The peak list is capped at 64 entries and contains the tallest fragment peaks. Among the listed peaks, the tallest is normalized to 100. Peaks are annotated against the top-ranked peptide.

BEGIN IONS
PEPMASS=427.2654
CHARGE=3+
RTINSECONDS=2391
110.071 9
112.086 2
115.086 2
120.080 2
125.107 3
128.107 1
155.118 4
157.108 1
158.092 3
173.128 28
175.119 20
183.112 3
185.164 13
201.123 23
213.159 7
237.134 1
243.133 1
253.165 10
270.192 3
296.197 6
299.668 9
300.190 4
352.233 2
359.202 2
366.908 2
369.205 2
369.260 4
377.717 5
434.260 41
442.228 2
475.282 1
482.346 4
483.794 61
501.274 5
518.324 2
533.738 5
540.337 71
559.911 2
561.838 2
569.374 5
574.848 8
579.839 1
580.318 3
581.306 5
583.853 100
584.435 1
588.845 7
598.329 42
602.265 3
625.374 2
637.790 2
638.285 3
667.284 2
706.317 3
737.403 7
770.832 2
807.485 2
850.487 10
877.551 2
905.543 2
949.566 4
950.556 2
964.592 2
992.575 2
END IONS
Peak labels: {"175.119": "y1 +R", "501.274": "y5", "598.329": "y6 +P", "299.668": "y6^2+", "377.717": "y7^2+ +R", "434.260": "y8^2+ +L", "483.794": "y9^2+ +V", "540.337": "y10^2+ +L", "583.853": "y11^2+ +S", "201.123": "b2 +LS", "157.108": "y1-H2O", "158.092": "y1-NH3", "580.318": "y6-H2O", "581.306": "y6-NH3", "737.403": "y7-NH3", "369.205": "y7-NH3^2+", "850.487": "y8-NH3", "475.282": "y9-NH3^2+", "574.848": "y11-H2O^2+", "183.112": "b2-H2O", "296.197": "b3-H2O", "173.128": "a2", "185.164": "internal LV-CO", "213.159": "internal LV", "270.192": "internal LR", "300.190": "internal SLV", "369.260": "internal VLR", "482.346": "internal LVLR", "112.086": "immonium R-NH3"}
Proposed sequence: LSLVLRPPGTAR
How sure: very high
Modified residues: none | Precursor mass error: -2.2 ppm | Intensity explained: 84% | Backbone bonds with an ion: 8 of 11 | Observed mass: 1278.774 Da

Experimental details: Recorded for this sample: run type: standard. Tandem mass spectra were obtained by HCD. Sample: chemically synthesised peptides.